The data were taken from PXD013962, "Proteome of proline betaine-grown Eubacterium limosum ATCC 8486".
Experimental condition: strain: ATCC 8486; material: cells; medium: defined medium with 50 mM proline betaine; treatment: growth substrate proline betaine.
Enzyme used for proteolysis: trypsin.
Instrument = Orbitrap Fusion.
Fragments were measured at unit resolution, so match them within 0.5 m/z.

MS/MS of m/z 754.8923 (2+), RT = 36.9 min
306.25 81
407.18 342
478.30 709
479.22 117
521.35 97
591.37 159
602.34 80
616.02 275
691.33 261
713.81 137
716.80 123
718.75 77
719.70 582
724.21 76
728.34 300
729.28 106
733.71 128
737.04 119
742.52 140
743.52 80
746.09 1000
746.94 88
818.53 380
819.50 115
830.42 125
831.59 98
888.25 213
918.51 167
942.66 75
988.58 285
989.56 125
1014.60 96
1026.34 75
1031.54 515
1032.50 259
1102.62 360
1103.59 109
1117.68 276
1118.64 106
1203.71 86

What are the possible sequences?
DYIEGINLLATMR [0.99]

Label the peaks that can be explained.
y2 306.25, y3 407.18, y4 478.30, y4 iso1 479.22, b4 521.35, y5 591.37, y11^2+ 616.02, b6 691.33, parent-H2O^2+ 746.09, y7 818.53, y7 iso1 819.50, b8 918.51, y9 988.58, y9 iso1 989.56, b9-NH3 1014.60, b9 1031.54, b9 iso1 1032.50, b10 1102.62, b10 iso1 1103.59, y10 1117.68, y10 iso1 1118.64, b11 1203.71

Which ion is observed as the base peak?
Peak m/z 746.09 -> parent-H2O^2+: the whole peptide after loss of water.